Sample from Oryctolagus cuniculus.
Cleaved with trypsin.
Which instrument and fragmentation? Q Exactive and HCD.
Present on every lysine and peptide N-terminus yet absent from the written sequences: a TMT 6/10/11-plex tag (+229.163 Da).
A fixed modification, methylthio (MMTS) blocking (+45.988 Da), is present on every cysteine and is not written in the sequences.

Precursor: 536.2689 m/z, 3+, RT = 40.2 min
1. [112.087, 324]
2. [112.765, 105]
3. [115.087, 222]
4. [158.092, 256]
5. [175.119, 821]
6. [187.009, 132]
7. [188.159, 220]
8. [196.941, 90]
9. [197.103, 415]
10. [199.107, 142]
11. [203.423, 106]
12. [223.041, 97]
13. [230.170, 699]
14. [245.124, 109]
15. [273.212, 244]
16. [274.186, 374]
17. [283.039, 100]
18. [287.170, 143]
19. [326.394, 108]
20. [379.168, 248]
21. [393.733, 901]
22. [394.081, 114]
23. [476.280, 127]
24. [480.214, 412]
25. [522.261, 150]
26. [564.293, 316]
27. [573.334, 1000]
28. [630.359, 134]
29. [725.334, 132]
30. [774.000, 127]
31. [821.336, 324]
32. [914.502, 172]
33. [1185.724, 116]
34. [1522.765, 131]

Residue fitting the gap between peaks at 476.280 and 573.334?
The separation is 97.054, consistent with proline (P) at residue mass 97.053.

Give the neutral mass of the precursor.
From (m/z − 1.00728) × 3 we get 1605.785 Da.

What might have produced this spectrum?
CTPEDGRPTLSR (prob. 99%)

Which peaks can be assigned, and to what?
{"112.087": "imm R-NH3", "158.092": "y1-NH3+", "175.119": "y1+", "199.107": "int TP", "230.170": "intact tag", "245.124": "y2-NH3+", "287.170": "y5++", "379.168": "b1+", "393.733": "y7++", "476.280": "y4+", "480.214": "b2+", "564.293": "y10++", "573.334": "y5+", "821.336": "b5+"}

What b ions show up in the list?
b1, b2 and b5.

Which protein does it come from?
Tensin 1 (TNS1, A0A5F9CKB4), residues 1364 to 1375.

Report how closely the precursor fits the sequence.
The theoretical m/z is 536.2675, which gives an error of +2.7 ppm.